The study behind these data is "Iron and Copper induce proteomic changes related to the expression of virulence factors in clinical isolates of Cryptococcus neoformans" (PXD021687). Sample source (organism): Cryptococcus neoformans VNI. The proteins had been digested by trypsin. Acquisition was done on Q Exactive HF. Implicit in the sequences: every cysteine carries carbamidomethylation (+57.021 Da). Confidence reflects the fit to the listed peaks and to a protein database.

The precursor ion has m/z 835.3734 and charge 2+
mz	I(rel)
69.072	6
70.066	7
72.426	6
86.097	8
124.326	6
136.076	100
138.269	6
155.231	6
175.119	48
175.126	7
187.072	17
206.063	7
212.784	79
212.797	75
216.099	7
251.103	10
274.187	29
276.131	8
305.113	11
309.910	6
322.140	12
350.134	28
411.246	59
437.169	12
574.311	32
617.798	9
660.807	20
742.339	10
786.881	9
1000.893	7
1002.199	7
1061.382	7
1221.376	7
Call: DAYSGNTCNLYHVR, 99%
PTMs: only the fixed ones
Mass error: +0.5 ppm
Matched intensity: 59%
Taxon: Cryptococcus neoformans
Observed mass: 1668.732 Da
Ions assigned: imm. L/I 86.097 | imm. Y 136.076 | y1+ 175.119 | b2+ 187.072 | int NT 216.099 | int YS 251.103 | y2+ 274.187 | a3+ 322.140 | b3+ 350.134 | y3+ 411.246 | b4+ 437.169 | y4+ 574.311 | y11++ 660.807 | y12++ 742.339